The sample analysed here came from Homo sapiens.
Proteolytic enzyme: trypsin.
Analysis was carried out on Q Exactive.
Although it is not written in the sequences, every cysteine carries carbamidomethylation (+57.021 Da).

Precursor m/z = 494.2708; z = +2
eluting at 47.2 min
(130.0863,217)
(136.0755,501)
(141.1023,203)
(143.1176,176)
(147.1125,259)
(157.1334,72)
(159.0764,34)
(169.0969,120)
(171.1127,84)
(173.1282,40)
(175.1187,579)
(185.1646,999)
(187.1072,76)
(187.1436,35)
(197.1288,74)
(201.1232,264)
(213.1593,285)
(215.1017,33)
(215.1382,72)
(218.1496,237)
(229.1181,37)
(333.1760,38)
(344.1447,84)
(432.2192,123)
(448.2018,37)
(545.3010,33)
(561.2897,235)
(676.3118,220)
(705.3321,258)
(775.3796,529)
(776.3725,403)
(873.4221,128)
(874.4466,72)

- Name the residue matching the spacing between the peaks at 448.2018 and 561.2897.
  They sit 113.0879 apart, and that matches leucine or isoleucine (L/I) (residue mass 113.0841).

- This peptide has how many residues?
  It contains 9 residues.

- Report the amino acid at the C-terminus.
  That is lysine (K).

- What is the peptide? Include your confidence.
  1. LVVN(+0.98)IDN(+0.98)AK, 99%

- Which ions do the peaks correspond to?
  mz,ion
147.1125,y1+
218.1496,y2+
333.1760,y3+
448.2018,y4+
561.2897,y5+
676.3118,y6+
775.3796,y7+
874.4466,y8+
213.1593,b2+
130.0863,y1-NH3+
201.1232,y2-NH3+
185.1646,a2+
187.1072,int. VN(+0.98)-CO
215.1017,int. VN(+0.98)
229.1181,int. N(+0.98)I
344.1447,int. N(+0.98)ID

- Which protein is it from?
  Keratin, type I cuticular Ha4 (KRT34, O76011), residues 127 to 135.

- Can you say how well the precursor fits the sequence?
  We calculate m/z 494.2715, so the error is -1.4 ppm.

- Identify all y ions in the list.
  y1, y2, y3, y4, y5, y6, y7 and y8.

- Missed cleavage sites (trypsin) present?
  The peptide contains none.